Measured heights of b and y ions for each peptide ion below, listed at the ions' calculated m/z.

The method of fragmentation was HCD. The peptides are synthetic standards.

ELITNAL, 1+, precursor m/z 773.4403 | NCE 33
132.10 40 y1
203.14 110 y2
243.13 999 b2
317.18 90 y3
356.22 220 b3
418.23 120 y4
457.27 130 b4
642.35 160 b6

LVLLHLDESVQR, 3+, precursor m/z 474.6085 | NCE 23
213.16 300 b2
303.18 20 y2
326.24 10 b3
402.25 10 y3
489.28 20 y4
492.25 230 y8++
548.79 120 y9++
605.33 999 y10++
618.32 20 y5
654.87 210 y11++
733.35 30 y6
846.43 30 y7

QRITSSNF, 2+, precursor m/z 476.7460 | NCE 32
166.09 863 y1
280.13 159 y2
285.17 318 b2
398.25 136 b3
499.30 409 b4
586.33 454 b5
673.36 636 b6
787.41 999 b7

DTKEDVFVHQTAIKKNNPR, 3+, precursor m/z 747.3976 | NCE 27
345.18 62 b3
474.22 187 b4
500.26 62 y4
585.34 125 y10++
589.25 125 b5
600.29 62 b10++
628.35 187 y5
650.81 62 b11++
653.87 375 y11++
686.33 62 b12++
688.31 62 b6
703.40 250 y12++
756.45 187 y6
776.94 500 y13++
826.47 312 y14++
869.53 125 y7
883.99 624 y15++
934.45 62 b8
940.57 125 y8
948.51 999 y16++
1012.56 187 y17++
1041.62 187 y9
1169.67 62 y10

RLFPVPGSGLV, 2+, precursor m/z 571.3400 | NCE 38
118.09 120 y1
231.17 110 y2
375.22 20 y4
384.23 290 b7++
417.26 100 b3
427.75 20 b8++
432.25 10 y5
456.26 20 b9++
514.31 50 b4
529.30 230 y6
613.38 989 b5
767.46 100 b7
854.49 60 b8
911.51 999 b9
1024.59 90 b10

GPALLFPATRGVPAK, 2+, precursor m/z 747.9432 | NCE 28
147.11 60 y1
155.08 50 b2
218.15 20 y2
226.12 220 b3
315.20 340 y3
339.20 260 b4
448.77 30 y9++
452.29 230 b5
471.29 10 y5
522.30 60 y10++
578.85 50 y11++
590.85 20 b12++
599.36 210 b6
635.39 70 y12++
639.37 10 b13++
670.91 10 y13++
728.44 20 y7
799.48 30 y8
896.53 999 y9
1024.59 10 b10
1043.60 619 y10
1081.62 10 b11
1156.68 280 y11
1180.68 260 b12
1269.77 40 y12
1340.80 30 y13
1348.77 20 b14

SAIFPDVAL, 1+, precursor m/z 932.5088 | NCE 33
132.10 10 y1
159.08 120 b2
203.14 80 y2
272.16 999 b3
302.21 90 y3
417.23 20 y4
419.23 130 b4
514.29 769 y5
631.31 20 b6
661.36 210 y6
730.38 30 b7